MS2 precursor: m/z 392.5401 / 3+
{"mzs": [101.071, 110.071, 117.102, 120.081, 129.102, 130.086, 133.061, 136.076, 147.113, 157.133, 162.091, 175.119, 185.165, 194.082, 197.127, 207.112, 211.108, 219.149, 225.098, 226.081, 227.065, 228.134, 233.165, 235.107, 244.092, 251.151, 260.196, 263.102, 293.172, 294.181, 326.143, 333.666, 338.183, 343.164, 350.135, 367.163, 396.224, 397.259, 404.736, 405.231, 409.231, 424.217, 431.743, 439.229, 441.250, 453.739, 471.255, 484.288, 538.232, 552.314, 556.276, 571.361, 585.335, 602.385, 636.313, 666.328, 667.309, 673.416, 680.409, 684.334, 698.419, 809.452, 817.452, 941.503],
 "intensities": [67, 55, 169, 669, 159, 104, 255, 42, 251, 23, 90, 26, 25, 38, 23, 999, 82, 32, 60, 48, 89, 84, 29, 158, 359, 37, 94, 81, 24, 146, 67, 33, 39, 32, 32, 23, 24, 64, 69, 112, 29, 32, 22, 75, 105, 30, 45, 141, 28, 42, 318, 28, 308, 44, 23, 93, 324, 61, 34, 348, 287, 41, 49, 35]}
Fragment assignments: immonium Q = 101.071 | immonium H = 110.071 | immonium F = 120.081 | y1-H2O = 129.102 | y1-NH3 = 130.086 | y1 = 147.113 | a2 = 207.112 | internal SH = 225.098 | b2 = 235.107 | internal DQ = 244.092 | internal HL = 251.151 | y2 = 260.196 | internal FD = 263.102 | y5²⁺ = 293.172 | internal TSH = 326.143 | internal SHL = 338.183 | b3 = 350.135 | y3 = 397.259 | y7-H2O²⁺ = 404.736 | y7-NH3²⁺ = 405.231 | internal LTSH = 439.229 | y8²⁺ = 471.255 | y4 = 484.288 | y5 = 585.335 | y6-H2O = 680.409 | y6 = 698.419 | y7-NH3 = 809.452 | y8 = 941.503
Possible sequences:
1. SFDQLTSHLK (99%)
Matched intensity: 61%
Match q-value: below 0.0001
Measured neutral mass: 1174.598 Da
Order taken from the database: S1-F2

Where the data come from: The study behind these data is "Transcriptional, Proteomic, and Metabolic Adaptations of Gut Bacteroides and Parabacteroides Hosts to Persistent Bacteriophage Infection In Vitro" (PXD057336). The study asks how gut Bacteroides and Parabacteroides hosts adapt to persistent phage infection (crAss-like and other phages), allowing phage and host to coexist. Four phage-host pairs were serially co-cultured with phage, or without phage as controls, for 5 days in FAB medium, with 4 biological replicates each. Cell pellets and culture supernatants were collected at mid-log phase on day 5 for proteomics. Protease for the digest: trypsin. The mass spectrometer used was Orbitrap Exploris 480, with HCD as the fragmentation method.